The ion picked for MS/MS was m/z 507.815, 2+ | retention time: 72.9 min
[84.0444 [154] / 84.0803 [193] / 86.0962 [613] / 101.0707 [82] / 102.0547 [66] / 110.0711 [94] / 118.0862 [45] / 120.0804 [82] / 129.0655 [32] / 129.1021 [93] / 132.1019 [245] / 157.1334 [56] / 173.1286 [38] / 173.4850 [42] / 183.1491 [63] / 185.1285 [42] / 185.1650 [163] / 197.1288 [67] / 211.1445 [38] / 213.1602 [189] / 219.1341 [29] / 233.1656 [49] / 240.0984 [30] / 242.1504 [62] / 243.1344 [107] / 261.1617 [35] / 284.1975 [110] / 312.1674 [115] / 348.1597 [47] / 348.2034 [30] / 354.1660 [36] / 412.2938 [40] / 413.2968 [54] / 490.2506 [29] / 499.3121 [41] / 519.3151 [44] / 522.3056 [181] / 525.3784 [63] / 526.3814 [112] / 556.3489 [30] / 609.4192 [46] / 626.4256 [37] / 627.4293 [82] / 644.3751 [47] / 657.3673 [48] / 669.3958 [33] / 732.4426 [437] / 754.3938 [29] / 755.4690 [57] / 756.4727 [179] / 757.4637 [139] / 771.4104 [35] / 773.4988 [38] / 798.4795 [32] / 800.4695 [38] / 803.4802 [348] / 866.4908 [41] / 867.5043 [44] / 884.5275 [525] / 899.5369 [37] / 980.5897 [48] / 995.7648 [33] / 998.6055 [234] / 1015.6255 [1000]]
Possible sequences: {"KLGLLTEQL": "confident, 99%"}
Mods: none; Explained intensity: 24%; Backbone bonds with an ion: 5 of 8; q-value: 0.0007
Matched peaks: y_1 +L at 132.1019; y_4 +TEQ at 490.2506; b_4 at 412.2938; b_5 +L at 525.3784; b_6 +T at 626.4256; b_7 +E at 755.4690; y_2-H2O at 242.1504; y_2-NH3 at 243.1344; immonium E-H2O at 84.0444; immonium K-NH3 at 84.0803; immonium L/I at 86.0962; immonium Q at 101.0707; immonium E at 102.0547
Probably co-isolated: VLAPLPLHGV (2+, m/z 508.32): y_1 at 118.0862; b_2 at 213.1602; b_3 at 284.1975; y_3 at 312.1674; y_5 at 522.3056; y_7 at 732.4426; y_8 at 803.4802

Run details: Source species: Homo sapiens. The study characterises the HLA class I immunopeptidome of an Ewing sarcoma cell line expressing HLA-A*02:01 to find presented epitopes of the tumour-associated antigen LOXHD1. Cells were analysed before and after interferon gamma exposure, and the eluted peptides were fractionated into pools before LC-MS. Sample conditions: run type: fraction series; strain: SK-N-MC expressing HLA-A*02:01; material: cells; health: Ewing sarcoma; treatment: untreated; extract: HLA class I peptides (bb7.2 immunoprecipitation); fraction: 6. Measurement was carried out with no protease digestion. Source instrument: Orbitrap Fusion.